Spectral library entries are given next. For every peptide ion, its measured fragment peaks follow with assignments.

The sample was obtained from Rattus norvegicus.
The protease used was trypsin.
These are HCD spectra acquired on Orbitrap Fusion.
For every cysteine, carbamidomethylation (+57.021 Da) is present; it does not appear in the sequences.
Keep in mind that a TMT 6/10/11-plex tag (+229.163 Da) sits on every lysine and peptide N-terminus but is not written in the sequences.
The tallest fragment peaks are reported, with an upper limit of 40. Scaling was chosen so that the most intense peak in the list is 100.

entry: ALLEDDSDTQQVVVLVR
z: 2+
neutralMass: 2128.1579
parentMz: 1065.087
x: [138.055, 158.092, 173.150, 175.119, 181.599, 185.165, 186.153, 188.160, 230.114, 230.170, 240.098, 248.181, 257.124, 257.161, 273.212, 274.187, 301.207, 358.173, 370.245, 376.276, 386.297, 387.272, 414.292, 457.242, 486.340, 499.381, 527.377, 656.419, 771.445, 886.472, 973.507, 1041.643, 1042.645, 1088.532, 1189.578, 1243.700, 1244.703, 1318.642, 1359.731, 1474.759]
h: [11, 8, 7, 50, 20, 7, 7, 9, 11, 100, 8, 12, 7, 7, 43, 7, 93, 8, 6, 7, 21, 8, 60, 7, 9, 6, 23, 17, 16, 19, 8, 25, 27, 20, 12, 10, 18, 8, 10, 8]
annotation: [null, "y1-NH3", null, "y1", null, null, null, null, "internal-TQ", "intact tag", null, null, "internal-QQ", "y2-NH3", "a1", "y2", "b1", "internal-TQQ", "y3-NH3", null, "a2", "y3", "b2", "internal-TQQV", "y4", "a3", "b3", "b4", "b5", "b6", "b7", "y9", "y9 13C", "b8", "b9", "y11", null, null, null, null]
How sure: secure

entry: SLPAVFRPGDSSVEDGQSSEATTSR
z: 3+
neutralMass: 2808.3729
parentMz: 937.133
x: [120.081, 141.102, 158.092, 169.097, 175.119, 186.153, 188.160, 230.170, 248.181, 262.151, 268.166, 270.108, 283.103, 287.150, 287.192, 289.207, 317.202, 357.141, 363.198, 376.277, 402.292, 409.183, 430.287, 444.289, 493.806, 535.284, 598.377, 635.364, 669.453, 697.448, 708.395, 722.395, 771.928, 836.449, 840.439, 844.514, 893.964, 986.504, 1023.472, 1168.577]
h: [18, 7, 8, 13, 27, 6, 7, 100, 13, 9, 14, 12, 6, 11, 6, 20, 37, 6, 7, 17, 21, 7, 31, 6, 7, 15, 24, 20, 6, 12, 7, 9, 7, 10, 7, 7, 15, 6, 24, 6]
annotation: ["imm. F", "internal-PA-CO", "y1-NH3", "internal-PA", "y1", null, null, "intact tag", null, "y2", "internal-PAV", "internal-PGD", null, null, null, "a1", "b1", "internal-PGDS", "y3", null, "a2", null, "b2", null, null, "y5", "b4", "b10++", "a5", "b5", null, "b12++", "b13++", "b14++", null, "b6", "b15++", "b17++", "y10", null]
How sure: secure

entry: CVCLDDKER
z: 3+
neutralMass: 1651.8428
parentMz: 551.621
x: [136.076, 158.092, 173.149, 175.119, 176.160, 188.160, 230.170, 248.181, 265.118, 276.197, 288.203, 289.162, 331.214, 339.234, 359.213, 365.239, 367.229, 376.276, 388.727, 390.201, 444.290, 450.255, 452.318, 480.313, 489.269, 501.782, 501.804, 530.313, 557.319, 565.832, 579.381, 603.345, 649.300, 666.861, 747.865, 748.366, 749.868, 815.444, 944.511, 992.435]
h: [40, 7, 9, 36, 6, 6, 100, 15, 5, 11, 14, 6, 15, 12, 6, 9, 83, 21, 18, 14, 16, 8, 7, 61, 9, 16, 8, 7, 10, 14, 33, 6, 9, 16, 9, 11, 11, 7, 9, 9]
annotation: [null, "y1-NH3", null, "y1", null, null, "intact tag", null, null, null, null, null, "y3++", null, null, null, null, null, "y4++", "b1", null, null, null, null, "b2", null, null, null, null, null, null, null, "b3", null, null, null, null, null, null, "b6"]
How sure: secure